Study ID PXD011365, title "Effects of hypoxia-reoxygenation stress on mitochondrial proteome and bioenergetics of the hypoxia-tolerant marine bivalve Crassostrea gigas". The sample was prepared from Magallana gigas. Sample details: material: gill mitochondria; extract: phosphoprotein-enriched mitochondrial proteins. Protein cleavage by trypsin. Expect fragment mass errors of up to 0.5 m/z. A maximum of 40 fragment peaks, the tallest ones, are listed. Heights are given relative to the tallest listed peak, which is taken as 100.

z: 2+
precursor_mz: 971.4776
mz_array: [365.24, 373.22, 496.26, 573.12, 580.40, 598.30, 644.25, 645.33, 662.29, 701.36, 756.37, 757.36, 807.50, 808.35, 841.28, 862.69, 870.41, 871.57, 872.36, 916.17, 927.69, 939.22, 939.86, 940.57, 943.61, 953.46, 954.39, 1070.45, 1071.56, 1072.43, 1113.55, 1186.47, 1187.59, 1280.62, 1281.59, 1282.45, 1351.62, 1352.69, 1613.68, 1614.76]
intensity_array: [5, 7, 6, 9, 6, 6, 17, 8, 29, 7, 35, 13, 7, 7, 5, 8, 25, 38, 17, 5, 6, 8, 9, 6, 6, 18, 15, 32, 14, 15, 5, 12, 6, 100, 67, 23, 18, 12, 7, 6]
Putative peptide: SLQDM[Oxidation]APIVTNPYMAFK, probability 0.99
Elemental formula: C87H136N20O26S2
Intensity explained: 77%
Bond coverage: 9 of 16
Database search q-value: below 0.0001
Measured neutral mass: 1940.941 Da
Fragment ions: 365.24 [y3], 496.26 [y4], 573.12 [b5-18], 644.25 [b6-18], 645.33 [b6-18 isotope], 662.29 [b6], 756.37 [y6], 757.36 [y6 isotope], 807.50 [y14^2], 870.41 [y7], 871.57 [y15^2], 953.46 [b9-18], 1070.45 [y9], 1071.56 [y9 isotope], 1072.43 [b10], 1186.47 [b11], 1187.59 [b11 isotope], 1280.62 [y11], 1281.59 [y11 isotope], 1351.62 [y12], 1352.69 [y12 isotope], 1613.68 [y14], 1614.76 [y14 isotope]